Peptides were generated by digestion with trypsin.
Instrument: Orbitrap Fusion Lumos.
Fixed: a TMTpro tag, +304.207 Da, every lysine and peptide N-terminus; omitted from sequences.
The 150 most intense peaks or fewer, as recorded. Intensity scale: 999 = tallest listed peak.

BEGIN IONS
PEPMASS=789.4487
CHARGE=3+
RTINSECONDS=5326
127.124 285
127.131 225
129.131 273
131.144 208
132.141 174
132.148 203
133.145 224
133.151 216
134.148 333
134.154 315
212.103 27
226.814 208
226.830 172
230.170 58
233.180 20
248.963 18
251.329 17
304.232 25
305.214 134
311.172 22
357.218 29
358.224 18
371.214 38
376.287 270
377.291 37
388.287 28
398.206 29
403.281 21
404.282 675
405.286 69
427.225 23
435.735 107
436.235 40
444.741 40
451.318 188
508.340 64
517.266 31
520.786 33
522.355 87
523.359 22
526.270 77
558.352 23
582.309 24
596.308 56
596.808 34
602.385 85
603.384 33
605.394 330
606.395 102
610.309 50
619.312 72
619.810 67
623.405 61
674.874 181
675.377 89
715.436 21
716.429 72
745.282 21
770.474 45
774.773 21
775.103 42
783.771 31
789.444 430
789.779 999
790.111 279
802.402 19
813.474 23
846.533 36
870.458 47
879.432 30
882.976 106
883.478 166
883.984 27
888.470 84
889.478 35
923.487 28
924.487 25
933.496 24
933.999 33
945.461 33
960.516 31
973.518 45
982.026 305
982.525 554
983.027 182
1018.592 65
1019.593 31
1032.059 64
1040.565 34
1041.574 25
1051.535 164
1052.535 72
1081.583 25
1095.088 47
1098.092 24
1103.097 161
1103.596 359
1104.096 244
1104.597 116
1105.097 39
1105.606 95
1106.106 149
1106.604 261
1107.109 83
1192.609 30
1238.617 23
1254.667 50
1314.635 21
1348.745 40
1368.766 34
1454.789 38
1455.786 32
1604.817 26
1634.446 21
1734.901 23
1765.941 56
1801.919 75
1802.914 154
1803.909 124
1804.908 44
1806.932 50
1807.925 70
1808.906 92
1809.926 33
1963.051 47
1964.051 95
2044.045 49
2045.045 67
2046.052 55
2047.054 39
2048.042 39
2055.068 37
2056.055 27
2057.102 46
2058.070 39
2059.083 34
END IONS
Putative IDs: {"VPTPNVSLVDFTFTAK with a sodium ion in place of a proton (+21.982 Da); the site is not settled": "probable, 90%"}
Source protein: Glyceraldehyde-3-phosphate dehydrogenase (gapdh, Q6MP20); Protein positions: 234-249; Measured neutral mass: 2365.324 Da
What each peak is:
127.124  reporter
127.131  reporter
129.131  reporter
131.144  reporter
132.141  reporter
132.148  reporter
133.145  reporter
133.151  reporter
134.148  reporter
134.154  reporter
305.214  tag ion
311.172  int(PNV)
376.287  a1
377.291  a1 isotope
398.206  int(PNVS)
404.282  b1
405.286  b1 isotope
451.318  y1
522.355  y2
523.359  y2 isotope
596.308  int(PTPNVS)
602.385  b3
603.384  b3 isotope
605.394  y3-H2O
606.395  y3-H2O isotope
623.405  y3
770.474  y4
783.771  precursor-NH3+++
789.444  precursor+++
789.779  precursor+++ isotope
790.111  precursor+++ 2nd isotope
813.474  b5
882.976  y13++
883.478  y13++ isotope
883.984  y13++ 2nd isotope
933.496  y14++
933.999  y14++ isotope
973.518  y15-NH3++
982.026  y15++
982.525  y15++ isotope
983.027  y15++ 2nd isotope
1018.592  y6
1019.593  y6 isotope
1254.667  y8
1348.745  b10
1454.789  y10
1455.786  y10 isotope
1963.051  y15
1964.051  y15 isotope